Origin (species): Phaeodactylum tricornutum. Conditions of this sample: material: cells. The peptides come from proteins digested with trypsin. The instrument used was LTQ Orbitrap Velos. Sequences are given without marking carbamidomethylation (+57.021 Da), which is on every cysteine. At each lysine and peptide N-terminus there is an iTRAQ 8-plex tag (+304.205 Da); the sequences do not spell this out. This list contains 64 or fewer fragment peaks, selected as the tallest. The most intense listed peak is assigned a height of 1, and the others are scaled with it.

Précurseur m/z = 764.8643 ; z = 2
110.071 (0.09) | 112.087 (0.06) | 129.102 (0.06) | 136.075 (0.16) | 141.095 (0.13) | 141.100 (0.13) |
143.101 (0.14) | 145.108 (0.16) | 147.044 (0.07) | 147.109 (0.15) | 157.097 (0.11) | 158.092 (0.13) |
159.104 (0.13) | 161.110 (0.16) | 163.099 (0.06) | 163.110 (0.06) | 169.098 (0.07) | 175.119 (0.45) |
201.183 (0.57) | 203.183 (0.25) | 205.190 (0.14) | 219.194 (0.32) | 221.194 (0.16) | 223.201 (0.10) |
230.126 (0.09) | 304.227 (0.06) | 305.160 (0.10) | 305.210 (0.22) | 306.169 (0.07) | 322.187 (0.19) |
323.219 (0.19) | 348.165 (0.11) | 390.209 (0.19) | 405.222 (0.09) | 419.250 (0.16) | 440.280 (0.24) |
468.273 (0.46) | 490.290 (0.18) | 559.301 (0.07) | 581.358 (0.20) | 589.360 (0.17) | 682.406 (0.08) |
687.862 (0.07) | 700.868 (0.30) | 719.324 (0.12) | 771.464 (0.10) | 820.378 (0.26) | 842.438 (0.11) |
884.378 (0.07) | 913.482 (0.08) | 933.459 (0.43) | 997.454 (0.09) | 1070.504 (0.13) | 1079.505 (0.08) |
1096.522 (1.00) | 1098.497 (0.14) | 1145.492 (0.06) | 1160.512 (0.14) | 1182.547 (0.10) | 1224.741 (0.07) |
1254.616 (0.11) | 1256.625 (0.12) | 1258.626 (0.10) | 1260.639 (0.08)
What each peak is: 175.119 is y1 +R, 322.187 is y2 +F, 468.273 is b1 +Y, 581.358 is b2 +L, 682.406 is b3 +T, 842.438 is b4 +C, 913.482 is b5 +A, 158.092 is y1-17, 305.160 is y2-17, 405.222 is y3-64, 884.378 is y7-64, 997.454 is y8-64, 440.280 is a1, 112.087 is imm. R-17, 136.075 is imm. Y, 305.210 is cleaved tag
Candidate: YLTCAM[+15.9949]M[+15.9949]FR [0.99]
Modified residues: oxidation on M6 and oxidation on M7 | Monoisotopic mass: 1527.7191 Da | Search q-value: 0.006